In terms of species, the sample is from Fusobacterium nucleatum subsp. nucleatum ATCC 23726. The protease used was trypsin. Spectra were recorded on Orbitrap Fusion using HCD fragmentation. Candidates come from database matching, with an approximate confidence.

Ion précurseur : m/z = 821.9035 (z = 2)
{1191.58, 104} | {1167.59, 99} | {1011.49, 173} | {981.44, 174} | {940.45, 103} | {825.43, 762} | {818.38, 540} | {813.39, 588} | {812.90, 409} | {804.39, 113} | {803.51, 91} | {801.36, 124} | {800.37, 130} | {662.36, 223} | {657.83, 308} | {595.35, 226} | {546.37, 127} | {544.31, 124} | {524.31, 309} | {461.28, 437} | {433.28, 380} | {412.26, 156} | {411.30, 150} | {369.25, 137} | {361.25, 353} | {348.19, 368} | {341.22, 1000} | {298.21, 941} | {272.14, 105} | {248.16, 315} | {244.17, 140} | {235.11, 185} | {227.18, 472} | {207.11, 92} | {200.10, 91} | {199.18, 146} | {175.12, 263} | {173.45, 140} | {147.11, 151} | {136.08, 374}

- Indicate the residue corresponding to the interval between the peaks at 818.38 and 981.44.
  They sit 163.06 apart, and that matches tyrosine (Y) (residue mass 163.06).

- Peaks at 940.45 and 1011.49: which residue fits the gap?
  Delta = 71.04; match: alanine (A) (residue mass 71.04).

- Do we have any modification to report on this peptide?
  Negative.

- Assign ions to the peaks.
  136.08 is Imm-Y, 175.12 is y1, 200.10 is b2, 272.14 is y2-NH3, 657.83 is y10^2+, 662.36 is y5, 800.37 is b7-H2O, 801.36 is b7-NH3, 812.90 is prec-H2O^2+, 813.39 is prec-NH3^2+, 818.38 is b7, 825.43 is y6, 940.45 is y7, 981.44 is b8, 1011.49 is y8, 1167.59 is y9, 1191.58 is b10

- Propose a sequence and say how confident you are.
  QAEFRADYPLYNR (secure)

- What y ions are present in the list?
  y1, y5, y6, y7, y8, y9 and y10.

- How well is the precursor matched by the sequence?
  The error is +1.5 ppm, given a calculated m/z of 821.9023.

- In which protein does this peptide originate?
  4-phosphoerythronate dehydrogenase (pdxB, D5RE86), residues 278 to 290.

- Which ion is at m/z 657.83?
  What appears at m/z 657.83 is y10^2+, namely the last 10 residues (FRADYPLYNR), charge 2+.